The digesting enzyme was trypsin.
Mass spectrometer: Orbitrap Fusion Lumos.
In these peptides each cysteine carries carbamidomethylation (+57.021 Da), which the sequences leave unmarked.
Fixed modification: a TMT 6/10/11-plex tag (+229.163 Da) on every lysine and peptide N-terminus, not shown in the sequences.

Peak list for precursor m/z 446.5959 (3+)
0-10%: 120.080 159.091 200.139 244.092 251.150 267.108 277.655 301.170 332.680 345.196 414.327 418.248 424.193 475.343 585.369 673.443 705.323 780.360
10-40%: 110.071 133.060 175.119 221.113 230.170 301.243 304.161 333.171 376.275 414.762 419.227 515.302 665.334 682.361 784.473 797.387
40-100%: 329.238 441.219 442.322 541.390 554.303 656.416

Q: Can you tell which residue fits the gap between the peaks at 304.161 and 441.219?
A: The peaks are 137.058 apart, matching histidine (H) with residue mass 137.059.

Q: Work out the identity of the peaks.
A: y1 at 175.12, y2 at 304.16, y3 at 441.22, y3²⁺ at 221.11, y4 at 554.30, y4²⁺ at 277.66, y5 at 682.36, y6 at 797.39, b1 at 329.24, b2 at 442.32, b3 at 541.39, b4 at 656.42, b5 at 784.47, y3-NH3 at 424.19, y5-NH3 at 665.33, y5-H2O²⁺ at 332.68, y5-NH3²⁺ at 333.17, y6-NH3 at 780.36, a1 at 301.24, a2 at 414.33, int. N[+0.9840]Q at 244.09, int. LH at 251.15, int. HE at 267.11, Imm-H at 110.07, intact tag at 230.17

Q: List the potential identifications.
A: VLVN[+0.9840]QLHER
Reliability: confident

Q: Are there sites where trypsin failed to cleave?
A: None were missed.